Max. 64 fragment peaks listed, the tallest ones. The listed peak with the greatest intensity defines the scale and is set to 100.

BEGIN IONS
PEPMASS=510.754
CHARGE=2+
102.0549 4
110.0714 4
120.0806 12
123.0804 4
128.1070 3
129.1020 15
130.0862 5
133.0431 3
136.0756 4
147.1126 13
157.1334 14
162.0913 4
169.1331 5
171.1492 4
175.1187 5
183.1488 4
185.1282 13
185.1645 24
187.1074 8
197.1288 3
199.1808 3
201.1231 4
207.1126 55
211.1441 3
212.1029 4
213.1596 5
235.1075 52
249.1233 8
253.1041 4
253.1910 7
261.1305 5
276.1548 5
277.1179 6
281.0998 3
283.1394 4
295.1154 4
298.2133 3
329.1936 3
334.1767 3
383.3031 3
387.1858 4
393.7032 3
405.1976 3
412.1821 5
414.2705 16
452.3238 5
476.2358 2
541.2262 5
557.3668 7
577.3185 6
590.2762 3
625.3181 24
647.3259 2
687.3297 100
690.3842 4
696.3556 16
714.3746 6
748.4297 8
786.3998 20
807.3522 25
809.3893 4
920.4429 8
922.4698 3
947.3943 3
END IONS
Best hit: SFVPNAEEK (99%)
Molecular formula: C45H69N11O16
Matched intensity: 52%
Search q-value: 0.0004
Residues the ladder does not order: S1-F2
Fragment annotation:
102.0549  Imm-E
120.0806  Imm-F
129.1020  y1-H2O
130.0862  y1-NH3
147.1126  y1
169.1331  VP-CO internal
197.1288  VP internal
207.1126  a2
212.1029  PN internal
235.1075  b2
276.1548  y2
283.1394  PNA internal
334.1767  b3
387.1858  y3-H2O
393.7032  y7++
405.1976  y3
412.1821  PNAE internal
476.2358  y4
541.2262  PNAEE internal
590.2762  y5
687.3297  y6
786.3998  y7

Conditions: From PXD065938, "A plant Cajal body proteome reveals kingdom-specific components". Sample origin: Nicotiana benthamiana. Sample conditions: material: leaf nuclear fractions and isolated Cajal bodies; extract: fluorescence-activated sorted nuclei and particles, crosslink reversed; method: label-free, Orbitrap Exploris 480, top20 HCD; pooled peak list. For digestion, trypsin was used. Fragments with a clear isotope pattern were recalculated as singly charged ions.